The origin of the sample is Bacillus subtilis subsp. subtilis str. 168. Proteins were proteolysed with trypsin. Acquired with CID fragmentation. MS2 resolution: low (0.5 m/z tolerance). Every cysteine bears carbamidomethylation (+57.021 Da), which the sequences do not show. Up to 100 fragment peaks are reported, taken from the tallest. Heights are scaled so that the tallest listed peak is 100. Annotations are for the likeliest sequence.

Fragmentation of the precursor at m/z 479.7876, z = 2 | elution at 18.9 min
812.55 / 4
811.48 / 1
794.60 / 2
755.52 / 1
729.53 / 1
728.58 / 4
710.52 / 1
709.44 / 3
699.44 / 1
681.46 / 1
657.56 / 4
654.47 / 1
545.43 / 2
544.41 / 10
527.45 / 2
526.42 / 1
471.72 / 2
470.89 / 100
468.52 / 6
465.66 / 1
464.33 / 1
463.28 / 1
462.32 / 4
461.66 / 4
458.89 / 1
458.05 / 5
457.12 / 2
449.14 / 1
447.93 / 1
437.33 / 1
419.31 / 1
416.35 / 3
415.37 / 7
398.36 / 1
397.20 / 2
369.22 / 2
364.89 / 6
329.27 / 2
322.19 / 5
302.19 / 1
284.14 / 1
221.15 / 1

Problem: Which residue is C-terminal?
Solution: The residue is lysine (K).

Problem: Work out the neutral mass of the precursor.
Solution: Applying (m/z − 1.00728) × 2 yields 957.561 Da.

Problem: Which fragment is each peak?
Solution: 364.89 [y6 2+] | 416.35 [y3] | 470.89 [precursor-H2O 2+] | 544.41 [y4] | 545.43 [y4 isotope] | 657.56 [y5] | 728.58 [y6] | 729.53 [y6 isotope] | 794.60 [b7-H2O]

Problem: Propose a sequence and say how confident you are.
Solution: ETAIQRLK
Certainty: 99%